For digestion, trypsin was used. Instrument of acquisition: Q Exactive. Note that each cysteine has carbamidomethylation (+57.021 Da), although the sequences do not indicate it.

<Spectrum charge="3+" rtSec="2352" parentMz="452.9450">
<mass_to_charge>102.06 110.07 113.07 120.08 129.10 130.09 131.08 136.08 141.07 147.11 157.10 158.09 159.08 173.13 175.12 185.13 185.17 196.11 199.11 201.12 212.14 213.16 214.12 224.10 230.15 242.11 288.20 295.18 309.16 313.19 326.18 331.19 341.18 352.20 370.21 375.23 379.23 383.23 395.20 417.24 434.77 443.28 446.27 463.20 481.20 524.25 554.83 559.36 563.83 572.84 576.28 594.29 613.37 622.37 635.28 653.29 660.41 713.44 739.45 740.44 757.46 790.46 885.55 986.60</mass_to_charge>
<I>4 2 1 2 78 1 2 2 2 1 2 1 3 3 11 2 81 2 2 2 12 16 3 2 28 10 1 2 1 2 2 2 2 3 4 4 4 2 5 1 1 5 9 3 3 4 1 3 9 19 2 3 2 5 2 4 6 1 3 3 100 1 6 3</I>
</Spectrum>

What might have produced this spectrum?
{"LVGTTKPTIASIR": 0.99}

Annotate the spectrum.
internal VG-CO 129.10, internal GT-CO 131.08, internal GT-H2O 141.07, internal VG 157.10, y1-NH3 158.09, internal GT 159.08, internal SI-CO 173.13, y1 175.12, internal IA 185.13, a2 185.17, internal PT 199.11, internal SI 201.12, internal TK-H2O 212.14, b2 213.16, internal TK 230.15, y2 288.20, y3 375.23, y7^2+ 379.23, internal PTIA 383.23, y8^2+ 443.28, y4 446.27, y5 559.36, y11-H2O^2+ 563.83, y11^2+ 572.84, y12-H2O^2+ 613.37, y12^2+ 622.37, y6 660.41, y7-H2O 739.45, y7 757.46, y8 885.55, y9 986.60
Looks chimeric with: EVHDLIEEGYR/3 at m/z 453.89, with y3 395.20, b4 481.20, y4 524.25, b5 594.29, y5 653.29